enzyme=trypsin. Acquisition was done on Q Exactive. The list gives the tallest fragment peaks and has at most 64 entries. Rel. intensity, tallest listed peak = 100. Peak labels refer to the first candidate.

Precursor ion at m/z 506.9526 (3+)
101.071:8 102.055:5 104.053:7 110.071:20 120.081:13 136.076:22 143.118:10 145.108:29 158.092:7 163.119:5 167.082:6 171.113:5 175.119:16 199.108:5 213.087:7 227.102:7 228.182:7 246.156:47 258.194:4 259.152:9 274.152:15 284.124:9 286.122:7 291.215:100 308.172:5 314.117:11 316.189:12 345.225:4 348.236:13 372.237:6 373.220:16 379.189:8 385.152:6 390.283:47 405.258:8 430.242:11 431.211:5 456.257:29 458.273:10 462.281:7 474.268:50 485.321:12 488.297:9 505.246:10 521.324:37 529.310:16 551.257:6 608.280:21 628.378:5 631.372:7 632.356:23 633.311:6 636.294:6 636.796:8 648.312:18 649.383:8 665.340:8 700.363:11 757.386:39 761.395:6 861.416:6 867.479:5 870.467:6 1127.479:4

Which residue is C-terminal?
The residue is lysine (K).

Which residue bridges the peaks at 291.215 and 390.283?
The match is valine (V): gap 99.068, residue mass 99.068.

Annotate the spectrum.
291.22  y1 +K[iTRAQ4plex]
390.28  y2 +V
521.32  y3 +M
649.38  y4 +Q
274.15  b1 +[iTRAQ4plex]-E
373.22  b2 +V
474.27  b3 +T
700.36  b5 +PE
757.39  b6 +G
870.47  b7 +L
631.37  y4-H2O
632.36  y4-NH3
456.26  b3-H2O
246.16  a1
345.23  a2
143.12  internal-GL-CO
171.11  internal-GL
199.11  internal-TP
227.10  internal-PE
284.12  internal-PEG
101.07  immonium Q
102.06  immonium E
104.05  immonium M
145.11  intact tag

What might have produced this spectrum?
#1 [iTRAQ4plex]-EVTPEGLQMVK[iTRAQ4plex] (99%)

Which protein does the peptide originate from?
Bifunctional phosphoribosylaminoimidazole carboxylase/phosphoribosylaminoimidazole succinocarboxamide synthetase (Paics, Q9DCL9), residues 236 to 246.

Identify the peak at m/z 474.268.
For m/z 474.268, the assignment is b3: the first 3 residues (EVT), charge 1+.

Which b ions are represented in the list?
b1, b2, b3, b5, b6 and b7.

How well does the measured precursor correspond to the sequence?
Compared with the calculated m/z (506.9528), the error amounts to -0.5 ppm.